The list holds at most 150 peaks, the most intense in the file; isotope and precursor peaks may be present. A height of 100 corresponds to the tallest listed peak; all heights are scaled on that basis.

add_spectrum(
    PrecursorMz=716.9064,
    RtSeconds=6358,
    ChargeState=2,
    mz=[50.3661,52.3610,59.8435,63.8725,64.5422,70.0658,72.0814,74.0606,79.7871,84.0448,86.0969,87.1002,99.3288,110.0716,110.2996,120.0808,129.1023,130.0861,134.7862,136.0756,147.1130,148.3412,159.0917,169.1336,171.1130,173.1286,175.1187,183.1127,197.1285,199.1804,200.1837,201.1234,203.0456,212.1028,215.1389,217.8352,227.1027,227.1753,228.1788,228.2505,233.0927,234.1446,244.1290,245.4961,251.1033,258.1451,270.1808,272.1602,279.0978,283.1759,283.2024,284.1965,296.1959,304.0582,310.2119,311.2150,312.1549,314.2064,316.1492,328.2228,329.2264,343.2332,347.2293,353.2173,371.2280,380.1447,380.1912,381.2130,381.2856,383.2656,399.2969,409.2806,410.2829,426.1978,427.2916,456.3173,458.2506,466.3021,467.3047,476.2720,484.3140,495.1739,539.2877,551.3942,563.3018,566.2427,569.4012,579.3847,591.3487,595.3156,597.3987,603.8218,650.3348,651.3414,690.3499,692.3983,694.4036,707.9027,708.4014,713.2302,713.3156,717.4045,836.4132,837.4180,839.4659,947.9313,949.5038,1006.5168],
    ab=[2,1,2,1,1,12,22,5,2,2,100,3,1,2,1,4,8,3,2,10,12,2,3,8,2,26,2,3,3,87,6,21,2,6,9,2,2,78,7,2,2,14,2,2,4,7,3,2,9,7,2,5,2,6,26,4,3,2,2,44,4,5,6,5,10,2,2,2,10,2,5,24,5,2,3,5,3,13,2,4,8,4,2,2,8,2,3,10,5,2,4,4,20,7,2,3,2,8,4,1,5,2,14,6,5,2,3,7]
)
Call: ILTVGLWSSELSK
Chance of being right: 99%
Modified residues: none; Chemical formula: C66H109N15O20; Calculated mass: 1431.7973 Da; Error: +0.6 ppm; Intensity explained: 79%; Cleavages seen: 11 of 12; Organism: Cryptococcus neoformans; Order not fixed by the main ion series: none
Fragment assignments: 86.0969 Imm-L/I | 199.1804 a_2 | 227.1753 b_2 | 328.2228 b_3 | 173.1286 internal TV-CO | 310.2119 b_3-H2O | 409.2806 b_4-H2O | 72.0814 Imm-V | 201.1234 internal TV | 650.3348 y_6 | 836.4132 y_7 | 234.1446 y_2 | 466.3021 b_5-H2O | 147.1130 y_1 | 579.3847 b_6-H2O | 371.2280 internal LTVG | 215.1389 internal LT | 129.1023 y_1-H2O | 563.3018 y_5 | 484.3140 b_5 | 707.9027 precursor-H2O++ | 258.1451 internal TVG | 1006.5168 y_9 | 651.3414 y_6 13C | 228.1788 b_2 13C | 200.1837 a_2 13C | 347.2293 y_3 | 837.4180 y_7 13C | 410.2829 b_4-H2O 13C | 456.3173 a_5 | 399.2969 a_4 | 74.0606 Imm-T | 311.2150 b_3-H2O 13C | 708.4014 precursor-H2O++ 13C | 329.2264 b_3 13C | 603.8218 y_11++ | 597.3987 b_6 | 476.2720 y_4 | 183.1127 internal TV-H2O | 87.1002 Imm-L/I 13C | 427.2916 b_4 | 159.0917 Imm-W | 569.4012 a_6 | 130.0861 y_1-NH3 | 270.1808 internal VGL | 949.5038 y_8 | 197.1285 internal LT-H2O | 467.3047 b_5-H2O 13C | 296.1959 internal LTV-H2O | 314.2064 internal LTV | 171.1130 internal GL | 84.0448 Imm-E-H2O

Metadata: Sample organism: Cryptococcus neoformans VNI. Experimental condition: strain: clinical isolate 2807 (VNI); material: cytoplasmic protein extract of yeast cells; medium: minimal medium. Proteins were cut into peptides with trypsin. Acquisition was done on Q Exactive HF.